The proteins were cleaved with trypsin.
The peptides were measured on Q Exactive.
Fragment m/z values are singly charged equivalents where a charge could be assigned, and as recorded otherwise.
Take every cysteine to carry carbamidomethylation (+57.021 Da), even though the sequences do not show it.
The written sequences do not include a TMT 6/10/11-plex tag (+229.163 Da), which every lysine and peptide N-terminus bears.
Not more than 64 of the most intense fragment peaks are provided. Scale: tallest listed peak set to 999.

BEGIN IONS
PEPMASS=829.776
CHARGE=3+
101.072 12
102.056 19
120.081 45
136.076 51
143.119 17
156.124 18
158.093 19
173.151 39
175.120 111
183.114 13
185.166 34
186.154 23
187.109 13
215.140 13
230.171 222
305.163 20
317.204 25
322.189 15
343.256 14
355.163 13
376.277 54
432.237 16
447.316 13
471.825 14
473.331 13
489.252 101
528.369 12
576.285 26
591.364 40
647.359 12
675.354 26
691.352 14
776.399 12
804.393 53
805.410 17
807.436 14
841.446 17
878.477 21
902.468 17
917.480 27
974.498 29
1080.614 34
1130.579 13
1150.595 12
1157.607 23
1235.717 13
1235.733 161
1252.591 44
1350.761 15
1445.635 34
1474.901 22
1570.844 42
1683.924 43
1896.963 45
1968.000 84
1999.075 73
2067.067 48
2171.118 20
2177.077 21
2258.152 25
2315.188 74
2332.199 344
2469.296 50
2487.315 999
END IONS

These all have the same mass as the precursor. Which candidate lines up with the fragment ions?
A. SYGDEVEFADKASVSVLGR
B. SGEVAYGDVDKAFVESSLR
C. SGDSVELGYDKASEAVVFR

(C)
Compare the matched b and y ions: 3 for A, 3 for B and 22 for C.

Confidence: confident
Peak identities:
102.056  Imm-E
120.081  Imm-F
136.076  Imm-Y
158.093  y1-NH3
175.120  y1
230.171  whole tag
305.163  y2-NH3
317.204  b1
322.189  y2
489.252  b3
576.285  b4
591.364  y5
647.359  a5
675.354  b5
776.399  a6
804.393  b6
807.436  y7
878.477  y8
917.480  b7
974.498  b8
1235.733  y9
1252.591  b10
1350.761  y10
1570.844  y12
1683.924  y13
1896.963  b14
1968.000  b15
1999.075  y16
2067.067  b16
2171.118  y18
2487.315  p